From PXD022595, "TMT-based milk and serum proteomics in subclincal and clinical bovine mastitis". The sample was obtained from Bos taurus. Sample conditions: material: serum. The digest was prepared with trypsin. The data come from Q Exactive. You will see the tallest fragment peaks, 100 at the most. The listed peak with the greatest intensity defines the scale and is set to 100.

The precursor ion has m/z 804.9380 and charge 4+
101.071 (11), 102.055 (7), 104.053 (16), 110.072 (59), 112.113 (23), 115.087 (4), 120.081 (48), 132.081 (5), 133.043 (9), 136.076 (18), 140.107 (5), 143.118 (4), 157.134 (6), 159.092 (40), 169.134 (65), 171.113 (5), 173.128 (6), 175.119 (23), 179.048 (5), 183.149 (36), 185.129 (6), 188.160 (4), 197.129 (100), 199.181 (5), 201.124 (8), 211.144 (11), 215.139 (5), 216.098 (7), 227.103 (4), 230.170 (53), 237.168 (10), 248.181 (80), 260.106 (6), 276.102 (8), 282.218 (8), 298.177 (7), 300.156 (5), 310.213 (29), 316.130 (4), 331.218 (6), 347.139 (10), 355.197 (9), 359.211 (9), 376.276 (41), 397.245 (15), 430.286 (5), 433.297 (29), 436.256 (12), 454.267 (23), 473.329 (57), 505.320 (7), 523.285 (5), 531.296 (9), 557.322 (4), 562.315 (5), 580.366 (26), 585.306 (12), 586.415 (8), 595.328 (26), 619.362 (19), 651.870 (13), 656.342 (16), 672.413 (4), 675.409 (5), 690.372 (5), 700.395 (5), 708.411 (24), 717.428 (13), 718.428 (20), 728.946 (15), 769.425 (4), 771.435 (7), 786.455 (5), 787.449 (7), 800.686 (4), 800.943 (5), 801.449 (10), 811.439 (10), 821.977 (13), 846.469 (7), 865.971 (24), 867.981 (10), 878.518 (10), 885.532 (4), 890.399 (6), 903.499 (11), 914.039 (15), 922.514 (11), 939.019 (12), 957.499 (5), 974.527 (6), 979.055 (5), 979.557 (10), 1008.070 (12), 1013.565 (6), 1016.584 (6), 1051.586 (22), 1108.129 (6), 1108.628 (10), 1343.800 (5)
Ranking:
1. [+229.1629]-SVDGK[+229.1629]EDLIWELLSQAQEHFGK[+229.1629] | good, 90%
Elemental formula: C137[13C]12H233N32[15N]3O43; Monoisotopic mass: 3215.7435 Da; Explained intensity: 34%; Bond coverage: 15 of 21; Observed mass: 3215.723 Da
Fragment assignments: 376.276 = y1 | 433.297 = y2 | 580.366 = y3 | 717.428 = y4 | 846.469 = y5 | 974.527 = y6 | 523.285 = y7(2+) | 531.296 = b3 | 595.328 = b7(2+) | 651.870 = b8(2+) | 708.411 = b9(2+) | 801.449 = b10(2+) | 865.971 = b11(2+) | 922.514 = b12(2+) | 979.055 = b13(2+) | 700.395 = y4-NH3 | 957.499 = y6-NH3 | 1013.565 = b14-H2O(2+) | 800.686 = parent-NH3(4+) | 101.071 = immonium Q | 102.055 = immonium E | 110.072 = immonium H | 120.081 = immonium F | 159.092 = immonium W | 230.170 = tag ion | 800.943 = parent-NH3(4+) isotope | 979.557 = b13(2+) isotope